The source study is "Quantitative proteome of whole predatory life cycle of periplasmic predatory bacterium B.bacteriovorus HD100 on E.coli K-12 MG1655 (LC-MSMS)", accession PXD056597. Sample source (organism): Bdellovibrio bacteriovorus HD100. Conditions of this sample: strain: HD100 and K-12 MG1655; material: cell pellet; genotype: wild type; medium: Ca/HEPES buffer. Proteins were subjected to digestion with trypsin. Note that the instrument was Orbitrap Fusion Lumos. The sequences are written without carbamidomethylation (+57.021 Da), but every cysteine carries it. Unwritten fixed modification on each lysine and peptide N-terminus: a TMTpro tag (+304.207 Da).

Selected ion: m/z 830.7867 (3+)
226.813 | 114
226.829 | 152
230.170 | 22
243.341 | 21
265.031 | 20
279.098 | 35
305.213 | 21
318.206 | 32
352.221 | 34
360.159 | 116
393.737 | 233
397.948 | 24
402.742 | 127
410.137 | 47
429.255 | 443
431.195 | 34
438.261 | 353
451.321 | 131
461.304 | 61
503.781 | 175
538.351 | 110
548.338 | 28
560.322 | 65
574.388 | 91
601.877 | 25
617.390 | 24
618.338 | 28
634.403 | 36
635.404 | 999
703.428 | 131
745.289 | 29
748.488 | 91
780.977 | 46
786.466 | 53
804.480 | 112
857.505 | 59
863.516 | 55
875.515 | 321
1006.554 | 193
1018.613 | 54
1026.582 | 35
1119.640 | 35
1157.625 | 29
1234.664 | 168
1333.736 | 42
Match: GVLETAMLDVMYDIPSK
Reliability: 0.99
Next best: n/a
Modifications: only the fixed ones; Elemental formula: C99[13C]14H186N20[15N]4O33S2; Theoretical neutral mass: 2489.3407 Da; Error: -1.0 ppm; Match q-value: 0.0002; Source protein: ATP-dependent Clp protease ATP-binding subunit ClpX (clpX, Q6MH12); Observed mass: 2489.338 Da; Residues whose order the peaks leave open: G1-V2
Fragment assignments: 279.10 (int. YD) | 305.21 (tag ion) | 318.21 (y3++) | 360.16 (int. MLD) | 410.14 (int. MYD) | 431.20 (int. AMLD) | 451.32 (y1+) | 461.30 (b2+) | 538.35 (y2+) | 574.39 (b3+) | 617.39 (y3-H2O+) | 635.40 (y3+) | 703.43 (b4+) | 748.49 (y4+) | 786.47 (b5-H2O+) | 804.48 (b5+) | 857.51 (b6-H2O+) | 863.52 (y5+) | 875.52 (b6+) | 1006.55 (b7+) | 1026.58 (y6+) | 1119.64 (b8+) | 1157.63 (y7+) | 1234.66 (b9+) | 1333.74 (b10+)